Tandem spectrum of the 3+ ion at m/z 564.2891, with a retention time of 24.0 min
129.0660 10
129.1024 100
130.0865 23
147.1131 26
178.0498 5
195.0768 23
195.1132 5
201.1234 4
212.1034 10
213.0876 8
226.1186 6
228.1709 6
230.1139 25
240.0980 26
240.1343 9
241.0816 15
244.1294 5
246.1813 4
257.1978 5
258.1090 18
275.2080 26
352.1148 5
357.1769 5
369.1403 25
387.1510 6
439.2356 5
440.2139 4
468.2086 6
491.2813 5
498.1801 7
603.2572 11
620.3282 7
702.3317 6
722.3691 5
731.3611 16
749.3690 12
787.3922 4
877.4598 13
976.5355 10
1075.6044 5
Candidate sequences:
* TQEQEVVKEETDKK	0.99
PTMs: none
Chemical formula: C70H119N19O29
Theoretical neutral mass: 1689.8421 Da
Protein's organism: Treponema denticola
Residues the ladder does not order: T1-Q2, E3-E5, T11-D12
Ion assignments:
m/z 129.1024: y1-H2O
m/z 130.0865: y1-NH3
m/z 147.1131: y1
m/z 212.1034: b2-H2O
m/z 213.0876: b2-NH3
m/z 230.1139: b2
m/z 257.1978: y2-H2O
m/z 275.2080: y2
m/z 357.1769: internal QEV
m/z 369.1403: internal EQE-H2O
m/z 387.1510: internal EQE
m/z 439.2356: y7^2
m/z 491.2813: y4
m/z 620.3282: y5
m/z 722.3691: y12-H2O^2
m/z 749.3690: y6
m/z 877.4598: y7
m/z 976.5355: y8
m/z 1075.6044: y9

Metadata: Species sampled: Treponema denticola ATCC 35405. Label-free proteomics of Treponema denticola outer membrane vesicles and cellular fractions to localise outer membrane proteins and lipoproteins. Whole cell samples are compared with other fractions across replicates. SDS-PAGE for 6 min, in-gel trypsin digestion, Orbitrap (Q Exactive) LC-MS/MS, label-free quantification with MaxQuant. Experimental condition: strain: ATCC 35405. Proteins were digested with trypsin. Mass spectrometer Q Exactive, fragmentation HCD.